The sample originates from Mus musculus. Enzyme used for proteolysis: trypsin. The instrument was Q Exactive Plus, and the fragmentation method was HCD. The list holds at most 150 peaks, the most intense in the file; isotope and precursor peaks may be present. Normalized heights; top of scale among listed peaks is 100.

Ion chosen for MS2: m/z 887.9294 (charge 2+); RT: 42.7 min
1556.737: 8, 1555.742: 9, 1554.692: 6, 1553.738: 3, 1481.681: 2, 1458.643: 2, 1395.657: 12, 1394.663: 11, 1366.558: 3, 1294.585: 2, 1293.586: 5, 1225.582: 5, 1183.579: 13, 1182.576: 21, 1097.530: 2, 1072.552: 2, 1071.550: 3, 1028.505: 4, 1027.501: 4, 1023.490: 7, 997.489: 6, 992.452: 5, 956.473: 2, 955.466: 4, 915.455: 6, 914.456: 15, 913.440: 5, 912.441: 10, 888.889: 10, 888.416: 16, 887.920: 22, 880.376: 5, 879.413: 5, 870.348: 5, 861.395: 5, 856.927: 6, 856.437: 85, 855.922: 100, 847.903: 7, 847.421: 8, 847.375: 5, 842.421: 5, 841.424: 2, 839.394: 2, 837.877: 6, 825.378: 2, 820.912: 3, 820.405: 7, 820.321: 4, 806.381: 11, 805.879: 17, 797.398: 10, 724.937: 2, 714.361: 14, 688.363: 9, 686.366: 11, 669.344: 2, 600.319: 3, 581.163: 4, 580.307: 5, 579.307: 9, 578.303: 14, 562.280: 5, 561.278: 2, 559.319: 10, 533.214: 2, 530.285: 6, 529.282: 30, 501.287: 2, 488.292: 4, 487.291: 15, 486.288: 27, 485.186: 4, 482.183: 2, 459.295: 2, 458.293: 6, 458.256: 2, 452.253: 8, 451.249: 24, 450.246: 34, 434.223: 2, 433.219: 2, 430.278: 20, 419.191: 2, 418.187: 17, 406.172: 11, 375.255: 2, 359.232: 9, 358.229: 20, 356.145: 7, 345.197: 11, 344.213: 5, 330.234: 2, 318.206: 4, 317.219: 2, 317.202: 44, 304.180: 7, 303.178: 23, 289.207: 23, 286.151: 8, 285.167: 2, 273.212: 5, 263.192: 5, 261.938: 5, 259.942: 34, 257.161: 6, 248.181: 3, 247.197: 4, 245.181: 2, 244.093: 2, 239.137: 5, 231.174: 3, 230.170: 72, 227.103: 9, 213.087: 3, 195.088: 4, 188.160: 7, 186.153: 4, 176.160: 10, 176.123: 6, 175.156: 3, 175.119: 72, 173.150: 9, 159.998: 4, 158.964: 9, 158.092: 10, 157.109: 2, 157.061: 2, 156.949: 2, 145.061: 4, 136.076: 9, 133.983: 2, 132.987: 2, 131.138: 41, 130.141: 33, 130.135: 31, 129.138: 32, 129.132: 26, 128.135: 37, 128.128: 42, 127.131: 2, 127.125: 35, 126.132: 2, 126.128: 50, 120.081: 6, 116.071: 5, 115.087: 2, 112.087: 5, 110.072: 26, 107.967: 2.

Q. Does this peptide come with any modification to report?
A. Yes, record a TMT 6/10/11-plex tag on the N-terminus and oxidation on M6.

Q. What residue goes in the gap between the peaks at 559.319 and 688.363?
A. The gap is 129.044, which matches glutamate (E), residue mass 129.043.

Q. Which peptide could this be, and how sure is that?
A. (+229.16)-SPDANM(+15.99)PEEEGVVR
How sure: high, 90%

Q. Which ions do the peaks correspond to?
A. 175.12 -> y1, 230.17 -> tag ion, 126.13 -> tag reporter, 317.20 -> b1, 128.13 -> tag reporter, 131.14 -> tag reporter, 128.14 -> tag reporter, 127.13 -> tag reporter, 130.14 -> tag reporter, 129.14 -> tag reporter, 130.14 -> tag reporter, 529.28 -> b3, 129.13 -> tag reporter, 289.21 -> a1, 1182.58 -> y11-CH4SO, 430.28 -> y4, 914.46 -> y8, 714.36 -> b5, 1183.58 -> y11-CH4SO M+1, 1395.66 -> y13-CH4SO M+1, 686.37 -> a5, 1394.66 -> y13-CH4SO, 797.40 -> b6-CH4SO, 158.09 -> y1-NH3, 559.32 -> y5, 688.36 -> y6, 356.15 -> internal-PEE, 1023.49 -> b8-CH4SO, 257.16 -> y2-NH3, 997.49 -> y9-CH4SO, 530.29 -> b3 M+1, 176.12 -> y1 M+1, 915.46 -> y8 M+1, 879.41 -> precursor-NH3++, 861.40 -> b6, 112.09 -> Imm-R-NH3, 485.19 -> internal-PEEE, 318.21 -> b1 M+1, 231.17 -> tag ion M+1, 600.32 -> b4, 127.13 -> tag reporter, 157.11 -> y1-H2O, 501.29 -> a3, 1458.64 -> y13, 126.13 -> tag reporter

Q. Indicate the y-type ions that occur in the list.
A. y1, y4, y5, y6, y8 and y13.

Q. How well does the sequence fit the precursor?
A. Theoretical m/z = 887.9276, thus error = +2.0 ppm.

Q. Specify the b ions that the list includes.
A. b1, b3, b4, b5 and b6.